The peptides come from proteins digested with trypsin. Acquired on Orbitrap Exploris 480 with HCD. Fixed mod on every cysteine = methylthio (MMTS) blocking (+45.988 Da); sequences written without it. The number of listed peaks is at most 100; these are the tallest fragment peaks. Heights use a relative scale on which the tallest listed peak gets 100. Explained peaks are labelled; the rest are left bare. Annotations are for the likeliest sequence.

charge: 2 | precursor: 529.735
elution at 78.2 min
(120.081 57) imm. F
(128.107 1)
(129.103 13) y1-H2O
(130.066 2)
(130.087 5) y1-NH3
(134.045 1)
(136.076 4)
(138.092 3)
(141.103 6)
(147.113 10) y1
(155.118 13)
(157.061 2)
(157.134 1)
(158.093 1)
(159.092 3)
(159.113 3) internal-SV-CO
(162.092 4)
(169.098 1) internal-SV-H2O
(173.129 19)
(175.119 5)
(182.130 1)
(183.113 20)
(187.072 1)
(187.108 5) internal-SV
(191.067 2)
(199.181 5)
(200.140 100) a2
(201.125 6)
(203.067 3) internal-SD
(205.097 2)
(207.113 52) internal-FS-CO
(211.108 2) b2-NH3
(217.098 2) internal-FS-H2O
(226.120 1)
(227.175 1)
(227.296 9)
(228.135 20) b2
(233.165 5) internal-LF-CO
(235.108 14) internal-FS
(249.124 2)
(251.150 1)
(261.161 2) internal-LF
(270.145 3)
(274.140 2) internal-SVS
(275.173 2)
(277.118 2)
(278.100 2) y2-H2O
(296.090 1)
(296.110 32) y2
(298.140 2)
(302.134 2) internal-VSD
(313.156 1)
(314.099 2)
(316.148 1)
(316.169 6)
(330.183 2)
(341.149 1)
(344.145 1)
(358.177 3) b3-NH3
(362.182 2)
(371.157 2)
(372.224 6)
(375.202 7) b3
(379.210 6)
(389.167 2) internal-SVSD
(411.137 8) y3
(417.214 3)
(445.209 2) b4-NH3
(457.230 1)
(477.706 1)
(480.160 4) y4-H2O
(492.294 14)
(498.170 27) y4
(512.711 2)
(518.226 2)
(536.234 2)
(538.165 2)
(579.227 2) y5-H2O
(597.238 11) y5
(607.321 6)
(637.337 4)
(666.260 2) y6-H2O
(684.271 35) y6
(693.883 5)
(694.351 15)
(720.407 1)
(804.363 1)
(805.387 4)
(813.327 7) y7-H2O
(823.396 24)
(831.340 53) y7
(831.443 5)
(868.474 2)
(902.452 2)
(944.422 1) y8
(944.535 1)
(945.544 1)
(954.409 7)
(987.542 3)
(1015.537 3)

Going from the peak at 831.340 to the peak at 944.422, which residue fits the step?
Difference 113.082, in line with leucine or isoleucine (L/I) (residue mass 113.084).

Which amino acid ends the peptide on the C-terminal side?
Lysine, i.e. K.

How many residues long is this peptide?
9 residues in total.

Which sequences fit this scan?
1. NLFSVSDCK | 99%

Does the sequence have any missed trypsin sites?
Zero missed sites.